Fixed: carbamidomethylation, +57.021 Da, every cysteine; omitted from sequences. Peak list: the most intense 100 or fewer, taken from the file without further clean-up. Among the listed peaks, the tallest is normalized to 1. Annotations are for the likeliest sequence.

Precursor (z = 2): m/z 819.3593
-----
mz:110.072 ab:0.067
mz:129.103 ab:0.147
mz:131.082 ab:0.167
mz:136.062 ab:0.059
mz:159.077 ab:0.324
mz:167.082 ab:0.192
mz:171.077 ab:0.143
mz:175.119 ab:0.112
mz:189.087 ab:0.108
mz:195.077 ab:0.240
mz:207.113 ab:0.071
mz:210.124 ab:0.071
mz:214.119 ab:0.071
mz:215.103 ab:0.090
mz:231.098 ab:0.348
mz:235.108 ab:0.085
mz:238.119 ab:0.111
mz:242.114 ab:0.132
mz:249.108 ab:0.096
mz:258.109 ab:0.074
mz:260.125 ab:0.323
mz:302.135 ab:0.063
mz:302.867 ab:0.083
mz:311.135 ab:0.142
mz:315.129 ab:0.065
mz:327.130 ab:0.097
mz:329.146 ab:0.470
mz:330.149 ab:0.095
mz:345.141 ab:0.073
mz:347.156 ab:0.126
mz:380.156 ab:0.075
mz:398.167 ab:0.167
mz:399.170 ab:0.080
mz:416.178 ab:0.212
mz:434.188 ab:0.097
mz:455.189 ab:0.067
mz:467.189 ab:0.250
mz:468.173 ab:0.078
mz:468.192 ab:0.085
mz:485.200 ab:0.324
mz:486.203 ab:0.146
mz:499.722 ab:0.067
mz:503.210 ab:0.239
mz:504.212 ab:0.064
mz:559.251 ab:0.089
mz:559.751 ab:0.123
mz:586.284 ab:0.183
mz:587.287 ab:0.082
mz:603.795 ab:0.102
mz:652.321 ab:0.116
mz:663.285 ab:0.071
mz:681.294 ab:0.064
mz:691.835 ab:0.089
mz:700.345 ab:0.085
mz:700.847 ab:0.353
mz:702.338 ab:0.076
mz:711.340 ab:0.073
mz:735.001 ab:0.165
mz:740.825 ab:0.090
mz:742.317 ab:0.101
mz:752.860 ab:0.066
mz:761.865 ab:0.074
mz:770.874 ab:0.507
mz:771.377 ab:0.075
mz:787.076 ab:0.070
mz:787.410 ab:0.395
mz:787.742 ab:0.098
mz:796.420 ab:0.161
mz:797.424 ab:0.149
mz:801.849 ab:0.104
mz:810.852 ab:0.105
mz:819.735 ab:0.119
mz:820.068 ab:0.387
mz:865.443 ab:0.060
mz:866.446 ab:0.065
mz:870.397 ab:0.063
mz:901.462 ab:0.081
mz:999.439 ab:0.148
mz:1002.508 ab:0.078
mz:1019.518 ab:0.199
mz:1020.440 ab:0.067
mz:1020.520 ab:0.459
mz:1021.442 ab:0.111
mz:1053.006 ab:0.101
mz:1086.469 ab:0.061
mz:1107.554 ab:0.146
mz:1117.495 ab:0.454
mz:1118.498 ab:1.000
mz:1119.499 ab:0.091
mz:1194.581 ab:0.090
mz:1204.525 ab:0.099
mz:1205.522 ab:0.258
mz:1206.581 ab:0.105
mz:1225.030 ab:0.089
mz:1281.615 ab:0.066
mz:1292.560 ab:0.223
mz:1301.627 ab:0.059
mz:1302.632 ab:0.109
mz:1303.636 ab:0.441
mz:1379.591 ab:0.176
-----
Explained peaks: y(2) (249.108), y(5) (586.284), y(7) (796.420), y(9) (1020.440), y(10) (1117.495), y(10)++ (559.251), y(11) (1204.525), b(2) (159.077), b(3) (260.125), b(4) (347.156), b(5) (434.188), y(2)-H2O (231.098), y(8)-H3PO4 (865.443), y(10)-H3PO4 (1019.518), b(3)-H2O (242.114), b(4)-H2O (329.146), b(5)-H2O (416.178), b(6)-H2O (503.210), a(2) (131.082), imm(H) (110.072), b(4)-H2O M+1 (330.149), b(6)-H2O M+1 (504.212), y(10)++ M+1 (559.751), y(5) M+1 (587.287), y(7) M+1 (797.424), y(8)-H3PO4 M+1 (866.446)
Best match: SATSSSPGS[Phospho]PLHSLET [tentative] / SATSSSPGS[Phospho]PIHSLET [tentative]
The I/L forms fit the peaks equally well.
Precursor neutral mass: 1636.704 Da

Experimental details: The sample comes from Homo sapiens. The sample: material: brain tissue, entorhinal cortex; clinical group: Alzheimer's disease (Braak stage III-IV); extract: Fe(III)-IMAC phosphopeptide enrichment. Enzyme used for proteolysis: trypsin. Spectra were acquired by HCD fragmentation; the instrument was Q Exactive HF.